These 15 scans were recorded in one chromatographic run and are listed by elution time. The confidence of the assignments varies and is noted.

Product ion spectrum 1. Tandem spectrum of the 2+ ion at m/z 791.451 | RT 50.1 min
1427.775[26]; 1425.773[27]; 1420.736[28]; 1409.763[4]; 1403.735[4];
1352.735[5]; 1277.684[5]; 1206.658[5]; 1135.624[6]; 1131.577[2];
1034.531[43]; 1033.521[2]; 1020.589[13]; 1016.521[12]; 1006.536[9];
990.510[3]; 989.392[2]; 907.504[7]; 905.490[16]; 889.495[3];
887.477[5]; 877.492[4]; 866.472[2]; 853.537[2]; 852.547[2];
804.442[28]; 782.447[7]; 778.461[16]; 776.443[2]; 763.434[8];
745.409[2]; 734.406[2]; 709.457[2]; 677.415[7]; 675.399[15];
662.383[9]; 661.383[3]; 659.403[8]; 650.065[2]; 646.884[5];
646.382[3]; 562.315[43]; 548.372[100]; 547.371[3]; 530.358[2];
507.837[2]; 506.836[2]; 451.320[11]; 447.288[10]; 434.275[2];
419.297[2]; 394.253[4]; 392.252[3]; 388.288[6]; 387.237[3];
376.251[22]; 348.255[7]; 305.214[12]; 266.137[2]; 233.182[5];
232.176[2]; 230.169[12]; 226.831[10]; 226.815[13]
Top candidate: (tmtpro)-AADLETEPK(tmtpro)
ID confidence: near certain, 99%
Elemental formula: C57[13C]14H118N12[15N]4O23 | Protein: Uncharacterized protein (Bd0225, Q6MR73)
Peak labels:
cleaved tag: 305.21
a1: 348.26
b1: 376.25
a2: 419.30
b2: 447.29
y1: 451.32
y2-H2O: 530.36
y2: 548.37
b3: 562.32
y3-H2O: 659.40
b4: 675.40
y3: 677.42
a5: 776.44
y4: 778.46
p-H2O^2+: 782.45
b5: 804.44
a6: 877.49
b6-H2O: 887.48
y5-H2O: 889.50
b6: 905.49
y5: 907.50
a7: 1006.54
b7-H2O: 1016.52
y6: 1020.59
b7: 1034.53
b8: 1131.58
y7: 1135.62
y8: 1206.66

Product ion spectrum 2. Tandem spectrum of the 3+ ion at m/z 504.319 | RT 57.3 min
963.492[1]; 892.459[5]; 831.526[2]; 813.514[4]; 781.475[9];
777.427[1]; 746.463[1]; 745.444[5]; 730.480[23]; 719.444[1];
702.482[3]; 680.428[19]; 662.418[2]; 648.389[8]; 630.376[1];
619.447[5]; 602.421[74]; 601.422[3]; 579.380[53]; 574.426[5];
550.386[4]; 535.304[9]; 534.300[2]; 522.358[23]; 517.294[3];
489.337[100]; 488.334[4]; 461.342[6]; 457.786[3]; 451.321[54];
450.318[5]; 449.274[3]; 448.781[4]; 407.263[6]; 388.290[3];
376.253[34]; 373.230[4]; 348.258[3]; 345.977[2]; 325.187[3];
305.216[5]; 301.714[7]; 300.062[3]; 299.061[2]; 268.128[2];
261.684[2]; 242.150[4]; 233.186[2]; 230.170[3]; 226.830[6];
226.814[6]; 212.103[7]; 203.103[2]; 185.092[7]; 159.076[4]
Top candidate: (tmtpro)-AILQTTGAK(tmtpro)
ID confidence: near certain, 99%
Elemental formula: C55[13C]14H121N13[15N]4O19 | Protein: Protease (Bd2692, Q6MJS6)
Peak labels:
internal TG: 159.08
internal TT-H2O: 185.09
internal TT: 203.10
internal LQ: 242.15
y2^2+: 261.68
cleaved tag: 305.22
a1: 348.26
b1: 376.25
y1: 451.32
a2: 461.34
b2: 489.34
y2: 522.36
a3: 574.43
y3: 579.38
b3: 602.42
y4-H2O: 662.42
y4: 680.43
a4: 702.48
b4: 730.48
y5: 781.48
b5-H2O: 813.51
b5: 831.53
Probably co-isolated: (tmtpro)-ETLEDAVK(tmtpro) [z=3] - b2 535.30, y2 550.39, b3 648.39, b4 777.43, b5 892.46, b6 963.49

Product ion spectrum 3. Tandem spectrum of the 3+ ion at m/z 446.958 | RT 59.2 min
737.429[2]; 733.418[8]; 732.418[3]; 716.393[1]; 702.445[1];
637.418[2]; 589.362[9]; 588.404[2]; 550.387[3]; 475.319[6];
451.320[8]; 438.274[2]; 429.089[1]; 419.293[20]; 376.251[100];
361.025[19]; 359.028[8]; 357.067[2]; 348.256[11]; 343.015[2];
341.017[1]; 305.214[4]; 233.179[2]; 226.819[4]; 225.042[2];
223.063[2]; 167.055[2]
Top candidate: (tmtpro)-AVNLSVK(tmtpro)
ID confidence: near certain, 99%
Elemental formula: C48[13C]14H109N11[15N]4O16 | Protein: Probable cell wall hydrolase (cwlJ, Q6MP72)
Peak labels:
cleaved tag: 305.21
a1: 348.26
b1: 376.25
y1: 451.32
b2: 475.32
y2: 550.39
b3: 589.36
y3: 637.42
b4: 702.45

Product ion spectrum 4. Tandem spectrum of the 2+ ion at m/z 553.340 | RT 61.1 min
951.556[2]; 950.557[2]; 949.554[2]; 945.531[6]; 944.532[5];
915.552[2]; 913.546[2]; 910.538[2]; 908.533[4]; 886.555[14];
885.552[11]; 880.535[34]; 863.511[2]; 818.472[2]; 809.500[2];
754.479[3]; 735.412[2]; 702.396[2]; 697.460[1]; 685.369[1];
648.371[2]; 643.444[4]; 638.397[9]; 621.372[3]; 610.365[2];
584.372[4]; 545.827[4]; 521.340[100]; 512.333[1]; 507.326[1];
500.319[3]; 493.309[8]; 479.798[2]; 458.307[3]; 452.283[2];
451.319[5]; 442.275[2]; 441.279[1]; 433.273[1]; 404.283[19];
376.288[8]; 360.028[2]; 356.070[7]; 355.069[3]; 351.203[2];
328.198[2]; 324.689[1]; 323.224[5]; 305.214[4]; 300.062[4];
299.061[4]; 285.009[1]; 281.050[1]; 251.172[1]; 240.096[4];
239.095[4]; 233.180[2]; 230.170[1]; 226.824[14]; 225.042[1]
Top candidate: (tmtpro)-VPM(ox)IGIR
ID confidence: very likely, 85%
Elemental formula: C43[13C]7H89N11[15N]2O12S | Protein: Dihydrolipoamide acetyltransferase component of pyruvate dehydrogenase complex (pdhC, Q6MPR6)
Peak labels:
cleaved tag: 305.21
y3-NH3: 328.20
a1: 376.29
b1: 404.28
y4-NH3: 441.28
y4: 458.31
p-CH4SO^2+: 521.34
b3-CH4SO: 584.37
y6-CH4SO: 638.40
b3: 648.37
y6-NH3: 685.37
b4-CH4SO: 697.46
y6: 702.40
b5-CH4SO: 754.48
b5: 818.47
b6-H2O: 913.55

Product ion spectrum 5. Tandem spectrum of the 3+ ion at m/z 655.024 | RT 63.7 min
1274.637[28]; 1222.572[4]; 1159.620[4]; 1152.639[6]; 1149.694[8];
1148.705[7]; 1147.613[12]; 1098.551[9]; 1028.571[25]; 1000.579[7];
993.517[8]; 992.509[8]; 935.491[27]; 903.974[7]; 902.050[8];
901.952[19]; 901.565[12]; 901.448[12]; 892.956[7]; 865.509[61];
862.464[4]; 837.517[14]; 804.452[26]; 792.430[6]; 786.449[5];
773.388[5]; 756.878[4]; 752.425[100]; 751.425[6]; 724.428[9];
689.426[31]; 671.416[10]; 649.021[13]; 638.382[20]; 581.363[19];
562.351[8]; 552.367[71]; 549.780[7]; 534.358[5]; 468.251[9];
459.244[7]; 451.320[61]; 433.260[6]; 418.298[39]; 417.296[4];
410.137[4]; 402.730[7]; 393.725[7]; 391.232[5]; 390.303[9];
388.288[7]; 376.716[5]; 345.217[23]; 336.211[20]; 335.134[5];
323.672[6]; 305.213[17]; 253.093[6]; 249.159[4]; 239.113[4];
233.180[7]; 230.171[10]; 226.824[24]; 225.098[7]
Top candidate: (tmtpro)-LYGNLYMDHTK(tmtpro)
ID confidence: near certain, 99%
Elemental formula: C77[13C]14H141N17[15N]4O24S | Protein: Uncharacterized protein (Bd1448, Q6MN17)
Peak labels:
internal DH-CO: 225.10
internal HT: 239.11
internal DH: 253.09
cleaved tag: 305.21
internal YGN: 335.13
y3-H2O^2+: 336.21
y3^2+: 345.22
a1: 390.30
y4-H2O^2+: 393.73
y4^2+: 402.73
internal YMD: 410.14
b1: 418.30
y1: 451.32
y5-H2O^2+: 459.24
y5^2+: 468.25
y2-H2O: 534.36
y6^2+: 549.78
y2: 552.37
b2: 581.36
b3: 638.38
p-H2O^3+: 649.02
y3-H2O: 671.42
y3: 689.43
a4: 724.43
b4: 752.43
b10^2+: 756.88
y10^2+: 773.39
y4-H2O: 786.45
y4: 804.45
a5: 837.52
b5: 865.51
y5: 935.49
a6: 1000.58
b6: 1028.57
y6: 1098.55
b7: 1159.62
b8: 1274.64

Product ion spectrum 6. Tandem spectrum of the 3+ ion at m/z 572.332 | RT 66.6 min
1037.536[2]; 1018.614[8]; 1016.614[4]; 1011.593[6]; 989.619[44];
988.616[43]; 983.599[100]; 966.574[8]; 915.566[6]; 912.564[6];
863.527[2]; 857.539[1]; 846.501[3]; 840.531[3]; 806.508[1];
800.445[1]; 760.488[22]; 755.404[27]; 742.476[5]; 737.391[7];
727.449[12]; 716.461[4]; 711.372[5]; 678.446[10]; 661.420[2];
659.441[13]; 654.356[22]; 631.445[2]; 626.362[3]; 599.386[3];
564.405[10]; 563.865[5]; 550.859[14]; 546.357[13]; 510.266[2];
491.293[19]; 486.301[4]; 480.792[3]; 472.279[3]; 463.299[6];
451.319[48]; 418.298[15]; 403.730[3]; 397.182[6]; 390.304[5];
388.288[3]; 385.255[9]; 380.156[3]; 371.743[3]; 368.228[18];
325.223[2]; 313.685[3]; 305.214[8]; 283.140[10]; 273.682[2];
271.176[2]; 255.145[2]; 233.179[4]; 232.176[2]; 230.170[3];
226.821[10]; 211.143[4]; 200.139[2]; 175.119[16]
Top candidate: (tmtpro)-WYTPGQNIK(tmtpro)
ID confidence: near certain, 99%
Elemental formula: C68[13C]14H125N15[15N]4O20 | Protein: SH3b domain-containing protein (Bd0886, Q6MPG8)
Peak labels:
internal PGQ: 283.14
cleaved tag: 305.21
internal PGQN: 397.18
y1: 451.32
a1: 463.30
y6-NH3^2+: 472.28
y6^2+: 480.79
b1: 491.29
internal PGQNI: 510.27
y2: 564.41
a2: 626.36
b2: 654.36
y3-NH3: 661.42
y3: 678.45
b3-H2O: 737.39
b3: 755.40
y4: 806.51
y5-NH3: 846.50
y5: 863.53
b6: 1037.54

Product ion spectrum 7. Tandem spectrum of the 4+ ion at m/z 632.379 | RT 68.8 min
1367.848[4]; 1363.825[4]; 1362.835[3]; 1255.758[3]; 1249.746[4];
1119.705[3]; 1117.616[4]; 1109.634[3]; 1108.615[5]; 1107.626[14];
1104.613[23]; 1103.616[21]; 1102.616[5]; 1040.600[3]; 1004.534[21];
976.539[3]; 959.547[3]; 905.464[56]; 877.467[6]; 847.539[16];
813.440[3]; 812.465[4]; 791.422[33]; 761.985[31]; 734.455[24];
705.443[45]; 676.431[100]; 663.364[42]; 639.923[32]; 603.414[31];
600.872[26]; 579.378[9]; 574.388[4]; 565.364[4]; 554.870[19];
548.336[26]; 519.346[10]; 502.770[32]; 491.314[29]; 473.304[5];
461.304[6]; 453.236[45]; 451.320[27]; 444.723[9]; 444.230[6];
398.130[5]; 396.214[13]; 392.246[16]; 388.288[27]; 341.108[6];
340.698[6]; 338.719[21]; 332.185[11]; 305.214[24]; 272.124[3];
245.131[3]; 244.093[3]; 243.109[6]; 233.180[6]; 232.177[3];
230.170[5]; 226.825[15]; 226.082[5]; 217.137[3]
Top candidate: (tmtpro)-SVGDQNVIMGLK(tmtpro)PQK(tmtpro)
ID confidence: likely, 75%
Lower-ranked matches: (tmtpro)-SVGDQNVIMGIK(tmtpro)PQK(tmtpro) (long shot, 20%)
Peak labels (best match):
internal IM-CO: 217.14
internal QN: 243.11
internal DQ: 244.09
internal IM: 245.13
internal VGD: 272.12
cleaved tag: 305.21
y3^2+: 338.72
b1: 392.25
y1: 451.32
b2-H2O: 473.30
b2: 491.31
b3: 548.34
y4^2+: 554.87
y2: 579.38
internal GLK(tmtpro): 603.41
y6^2+: 639.92
b4: 663.36
y3: 676.43
y7^2+: 705.44
internal MGLK(tmtpro): 734.46
y8^2+: 761.99
b5: 791.42
a6: 877.47
b6: 905.46
a7: 976.54
b7: 1004.53
b8: 1117.62

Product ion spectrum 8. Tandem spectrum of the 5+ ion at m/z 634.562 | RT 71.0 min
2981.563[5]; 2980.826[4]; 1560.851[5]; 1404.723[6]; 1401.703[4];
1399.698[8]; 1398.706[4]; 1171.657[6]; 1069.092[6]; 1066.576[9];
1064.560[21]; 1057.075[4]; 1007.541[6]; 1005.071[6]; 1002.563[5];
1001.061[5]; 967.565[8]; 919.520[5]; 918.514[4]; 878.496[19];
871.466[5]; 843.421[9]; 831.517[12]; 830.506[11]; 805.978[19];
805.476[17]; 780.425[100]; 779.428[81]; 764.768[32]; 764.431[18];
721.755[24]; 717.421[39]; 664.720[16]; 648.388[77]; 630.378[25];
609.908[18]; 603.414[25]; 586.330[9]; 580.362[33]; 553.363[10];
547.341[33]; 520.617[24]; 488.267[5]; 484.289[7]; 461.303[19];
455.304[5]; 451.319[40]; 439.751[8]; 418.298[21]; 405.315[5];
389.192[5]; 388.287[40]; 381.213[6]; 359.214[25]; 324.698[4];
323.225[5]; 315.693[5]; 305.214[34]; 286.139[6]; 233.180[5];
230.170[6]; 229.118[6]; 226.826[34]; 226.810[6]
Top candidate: (tmtpro)-IETMVEGIK(tmtpro)PGPHGFHIHEK(tmtpro)
ID confidence: near certain, 99%
Elemental formula: C126[13C]21H233N31[15N]6O37S | Protein: Superoxide dismutase [Cu-Zn] (sodC, Q6MR06)
Peak labels:
internal VE: 229.12
internal VEG: 286.14
cleaved tag: 305.21
y3^2+: 359.21
internal PGPH: 389.19
b1: 418.30
y1: 451.32
y5^2+: 484.29
y10^3+: 488.27
y11^3+: 520.62
b2: 547.34
y2: 580.36
y7^2+: 586.33
internal GIK(tmtpro): 603.41
b3-H2O: 630.38
b3: 648.39
y12^3+: 664.72
y3: 717.42
y15^3+: 764.43
y15^3+ isotope: 764.77
b4: 779.43
y11^2+: 780.43
b9^2+: 805.48
b9^2+ isotope: 805.98
y4: 830.51
y4 isotope: 831.52
b5: 878.50
y5: 967.57
b6: 1007.54
b7: 1064.56
y7: 1171.66

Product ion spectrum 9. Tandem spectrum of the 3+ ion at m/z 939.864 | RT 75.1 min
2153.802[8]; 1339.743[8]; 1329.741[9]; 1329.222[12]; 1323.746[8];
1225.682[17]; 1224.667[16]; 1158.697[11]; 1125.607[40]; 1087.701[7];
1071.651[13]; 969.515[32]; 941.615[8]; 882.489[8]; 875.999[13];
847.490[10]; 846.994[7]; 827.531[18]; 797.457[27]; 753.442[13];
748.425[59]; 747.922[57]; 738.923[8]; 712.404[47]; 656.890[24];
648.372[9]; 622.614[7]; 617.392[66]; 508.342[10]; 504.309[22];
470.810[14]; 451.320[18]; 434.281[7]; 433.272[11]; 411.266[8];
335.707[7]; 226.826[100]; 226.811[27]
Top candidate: (tmtpro)-QAIPLIMSHQAVVGVSETGSGK(tmtpro)
ID confidence: near certain, 99%
Elemental formula: C111[13C]14H211N29[15N]4O37S | Protein: RNA helicase (Bd1370, Q6MN90)
Peak labels:
b1: 433.27
y1: 451.32
b2: 504.31
y2: 508.34
b3: 617.39
b9^2+: 648.37
b10^2+: 712.40
b11-H2O^2+: 738.92
b11^2+: 747.92
b11^2+ isotope: 748.43
y5: 753.44
b12^2+: 797.46
b5: 827.53
b13^2+: 846.99
b13^2+ isotope: 847.49
y6: 882.49
y7: 969.52
b7: 1071.65
y9: 1125.61
b8: 1158.70
y10: 1224.67
y11: 1323.75

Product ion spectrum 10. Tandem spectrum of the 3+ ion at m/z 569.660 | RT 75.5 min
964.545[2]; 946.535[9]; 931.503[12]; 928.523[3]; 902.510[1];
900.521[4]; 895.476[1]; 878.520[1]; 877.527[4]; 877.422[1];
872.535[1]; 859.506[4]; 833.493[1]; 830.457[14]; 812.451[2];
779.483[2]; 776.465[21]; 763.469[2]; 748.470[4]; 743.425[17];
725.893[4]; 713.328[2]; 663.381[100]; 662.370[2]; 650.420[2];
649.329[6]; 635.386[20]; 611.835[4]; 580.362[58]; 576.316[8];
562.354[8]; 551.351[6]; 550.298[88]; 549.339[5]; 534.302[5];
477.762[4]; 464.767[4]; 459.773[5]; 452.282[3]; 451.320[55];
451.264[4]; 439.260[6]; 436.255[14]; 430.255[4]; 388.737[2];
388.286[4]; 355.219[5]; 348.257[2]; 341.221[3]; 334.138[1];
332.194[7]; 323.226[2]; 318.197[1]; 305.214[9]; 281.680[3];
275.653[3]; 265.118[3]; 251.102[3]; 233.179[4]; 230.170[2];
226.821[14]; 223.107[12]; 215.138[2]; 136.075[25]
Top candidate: (tmtpro)-MNLLTSYEK(tmtpro)
ID confidence: near certain, 99%
Elemental formula: C64[13C]14H129N13[15N]4O22S | Protein: Transport protein involved in the [Fe-S] cluster assembly (sufD, Q6MRA4)
Peak labels:
immonium Y: 136.08
internal LT: 215.14
internal SY-CO: 223.11
internal SY: 251.10
y2-H2O^2+: 281.68
cleaved tag: 305.21
b1: 436.26
y1: 451.32
b2: 550.30
y2-H2O: 562.35
y2: 580.36
a3: 635.39
b3: 663.38
y3: 743.43
a4: 748.47
b4: 776.47
y4-H2O: 812.45
y4: 830.46
b5-H2O: 859.51
y5: 931.50
b6-H2O: 946.54
b6: 964.55

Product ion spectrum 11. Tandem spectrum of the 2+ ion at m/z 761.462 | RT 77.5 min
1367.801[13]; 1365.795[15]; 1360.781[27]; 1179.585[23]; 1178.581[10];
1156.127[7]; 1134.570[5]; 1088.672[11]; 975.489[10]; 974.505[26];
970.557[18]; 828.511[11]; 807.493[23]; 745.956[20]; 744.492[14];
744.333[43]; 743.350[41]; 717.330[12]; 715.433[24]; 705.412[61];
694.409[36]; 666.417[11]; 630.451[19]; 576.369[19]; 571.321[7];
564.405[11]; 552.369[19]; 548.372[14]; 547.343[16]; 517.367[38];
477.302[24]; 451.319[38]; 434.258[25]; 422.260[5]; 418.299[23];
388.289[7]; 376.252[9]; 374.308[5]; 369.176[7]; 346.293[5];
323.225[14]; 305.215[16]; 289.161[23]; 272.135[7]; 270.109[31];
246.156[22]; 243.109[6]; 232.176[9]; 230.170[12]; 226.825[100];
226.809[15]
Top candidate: (tmtpro)-ELFIYTK(tmtpro)
ID confidence: near certain, 99%
Elemental formula: C61[13C]14H118N10[15N]4O18 | Protein: Methyltransferase domain-containing protein (Bd3584, Q6MHG2)
Peak labels:
cleaved tag: 305.22
b1: 434.26
y1: 451.32
b2: 547.34
y2: 552.37
a3: 666.42
b3: 694.41
y3: 715.43
b4: 807.49
y4: 828.51
b5: 970.56
y6: 1088.67

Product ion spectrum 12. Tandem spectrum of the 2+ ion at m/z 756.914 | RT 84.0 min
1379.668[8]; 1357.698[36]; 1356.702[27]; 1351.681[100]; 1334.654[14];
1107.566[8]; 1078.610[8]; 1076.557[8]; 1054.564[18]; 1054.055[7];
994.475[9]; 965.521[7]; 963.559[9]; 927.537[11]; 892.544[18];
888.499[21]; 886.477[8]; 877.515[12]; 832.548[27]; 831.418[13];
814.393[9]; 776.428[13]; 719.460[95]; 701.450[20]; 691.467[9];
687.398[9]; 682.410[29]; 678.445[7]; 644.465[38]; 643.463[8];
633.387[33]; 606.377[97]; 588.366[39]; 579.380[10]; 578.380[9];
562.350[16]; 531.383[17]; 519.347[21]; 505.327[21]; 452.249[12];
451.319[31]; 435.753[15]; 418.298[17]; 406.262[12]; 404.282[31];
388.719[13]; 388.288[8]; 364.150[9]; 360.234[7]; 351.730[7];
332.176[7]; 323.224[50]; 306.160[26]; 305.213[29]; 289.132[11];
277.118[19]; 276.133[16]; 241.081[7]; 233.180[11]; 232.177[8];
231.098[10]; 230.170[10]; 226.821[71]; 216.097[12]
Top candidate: (tmtpro)-TLYPIWEMR
ID confidence: very likely, 90%
Elemental formula: C65[13C]7H110N14[15N]2O17S | Protein: Fe2OG dioxygenase domain-containing protein (Bd0719, Q6MPX0)
Peak labels:
y2-NH3: 289.13
cleaved tag: 305.21
y2: 306.16
b1: 406.26
b2: 519.35
b3: 682.41
y6-NH3: 814.39
y6: 831.42
b5: 892.54
y7: 994.48
y8: 1107.57

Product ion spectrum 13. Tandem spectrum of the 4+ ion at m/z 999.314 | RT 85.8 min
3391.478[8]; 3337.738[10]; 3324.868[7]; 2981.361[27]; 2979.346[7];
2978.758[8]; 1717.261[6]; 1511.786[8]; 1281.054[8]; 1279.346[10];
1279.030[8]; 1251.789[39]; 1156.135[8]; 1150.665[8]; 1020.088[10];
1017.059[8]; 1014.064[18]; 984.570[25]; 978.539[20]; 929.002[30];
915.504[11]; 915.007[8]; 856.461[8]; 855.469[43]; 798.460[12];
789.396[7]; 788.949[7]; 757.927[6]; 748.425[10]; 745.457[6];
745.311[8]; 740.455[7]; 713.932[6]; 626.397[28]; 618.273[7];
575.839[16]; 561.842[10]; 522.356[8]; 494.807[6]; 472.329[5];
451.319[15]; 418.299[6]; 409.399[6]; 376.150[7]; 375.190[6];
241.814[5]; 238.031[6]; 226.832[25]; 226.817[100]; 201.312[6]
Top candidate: (tmtpro)-SYK(tmtpro)YPFTVDFVAPDYIEVPK(tmtpro)AEAK(tmtpro)
ID confidence: very likely, 90%
Elemental formula: C165[13C]28H293N31[15N]8O50 | Protein: S1/P1 Nuclease (Bd0441, Q6MQM4)
Peak labels:
internal PDY: 376.15
y1: 451.32
y2: 522.36
b4^2+: 575.84
internal PDYIE: 618.27
y6^2+: 626.40
y8^2+: 740.46
b7^2+: 748.43
b8-H2O^2+: 788.95
b9^2+: 855.47
b10^2+: 929.00
b11^2+: 978.54
y12^2+: 984.57
b12^2+: 1014.06
y13^2+: 1020.09
b4: 1150.67
y6: 1251.79

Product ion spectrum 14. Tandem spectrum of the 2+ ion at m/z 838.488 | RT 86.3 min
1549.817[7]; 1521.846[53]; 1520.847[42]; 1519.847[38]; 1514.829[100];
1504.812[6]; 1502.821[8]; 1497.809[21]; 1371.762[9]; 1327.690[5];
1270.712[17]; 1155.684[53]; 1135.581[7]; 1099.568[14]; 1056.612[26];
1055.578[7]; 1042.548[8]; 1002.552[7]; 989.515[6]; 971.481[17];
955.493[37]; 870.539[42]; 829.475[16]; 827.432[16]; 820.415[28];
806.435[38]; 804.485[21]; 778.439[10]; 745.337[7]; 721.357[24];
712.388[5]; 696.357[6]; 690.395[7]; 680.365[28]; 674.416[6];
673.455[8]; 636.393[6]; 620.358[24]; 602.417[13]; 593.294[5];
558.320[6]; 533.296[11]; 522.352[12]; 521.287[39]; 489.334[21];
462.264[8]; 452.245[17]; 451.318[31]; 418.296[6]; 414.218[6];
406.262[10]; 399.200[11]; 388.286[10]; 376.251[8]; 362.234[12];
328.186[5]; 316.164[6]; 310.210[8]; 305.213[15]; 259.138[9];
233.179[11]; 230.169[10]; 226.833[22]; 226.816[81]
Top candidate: (tmtpro)-TDVWPVLVSVTR
ID confidence: near certain, 99%
Elemental formula: C71[13C]7H127N17[15N]2O21 | Protein: 3-deoxy-D-manno-octulosonic acid transferase (kdtA, Q6MKM1)
Peak labels:
y2-NH3: 259.14
cleaved tag: 305.21
internal PVL: 310.21
b1: 406.26
y4: 462.26
b2: 521.29
b3: 620.36
y6: 674.42
a4: 778.44
b4: 806.44
p-H2O^2+: 829.48
y8: 870.54
b6: 1002.55
y9: 1056.61
y10: 1155.68
y11: 1270.71

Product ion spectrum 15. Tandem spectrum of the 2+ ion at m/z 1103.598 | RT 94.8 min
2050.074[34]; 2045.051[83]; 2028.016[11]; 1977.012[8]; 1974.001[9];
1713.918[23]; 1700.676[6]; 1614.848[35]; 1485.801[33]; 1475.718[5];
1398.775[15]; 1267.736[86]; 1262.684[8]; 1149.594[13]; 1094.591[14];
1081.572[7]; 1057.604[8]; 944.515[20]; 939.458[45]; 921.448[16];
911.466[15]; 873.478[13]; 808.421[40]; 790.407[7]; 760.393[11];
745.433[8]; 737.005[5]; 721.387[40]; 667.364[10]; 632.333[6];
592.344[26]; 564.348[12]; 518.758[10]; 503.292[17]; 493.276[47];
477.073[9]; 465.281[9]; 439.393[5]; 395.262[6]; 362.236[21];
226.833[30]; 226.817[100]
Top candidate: (tmtpro)-GMVESMPLLALQELTGGR
ID confidence: near certain, 99%
Elemental formula: C89[13C]7H165N23[15N]2O29S2 | Protein: Electron transfer flavoprotein-ubiquinone oxidoreductase (etf-QO, Q6MPB3)
Peak labels:
b1: 362.24
internal PLLA: 395.26
a2: 465.28
b2: 493.28
y5: 503.29
a3: 564.35
b3: 592.34
y6: 632.33
b4: 721.39
y7: 760.39
b5-H2O: 790.41
b5: 808.42
y8: 873.48
a6: 911.47
b6-H2O: 921.45
b6: 939.46
y9: 944.52
y10: 1057.60
p-H2O^2+: 1094.59
b8: 1149.59
b9: 1262.68
y12: 1267.74
y13: 1398.78
y14: 1485.80
y15: 1614.85
y16: 1713.92

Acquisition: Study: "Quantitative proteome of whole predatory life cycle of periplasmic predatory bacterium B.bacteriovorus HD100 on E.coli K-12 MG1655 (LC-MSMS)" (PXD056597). Origin (species): Bdellovibrio bacteriovorus HD100. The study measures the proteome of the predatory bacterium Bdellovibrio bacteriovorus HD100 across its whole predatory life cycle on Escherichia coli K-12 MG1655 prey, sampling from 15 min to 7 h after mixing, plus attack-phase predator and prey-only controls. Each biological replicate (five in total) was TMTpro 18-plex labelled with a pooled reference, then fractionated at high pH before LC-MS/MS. Conditions of this sample: strain: HD100 and K-12 MG1655; material: cell pellet; genotype: wild type; medium: Ca/HEPES buffer. Protease: trypsin. The measurements were made on Orbitrap Fusion Lumos.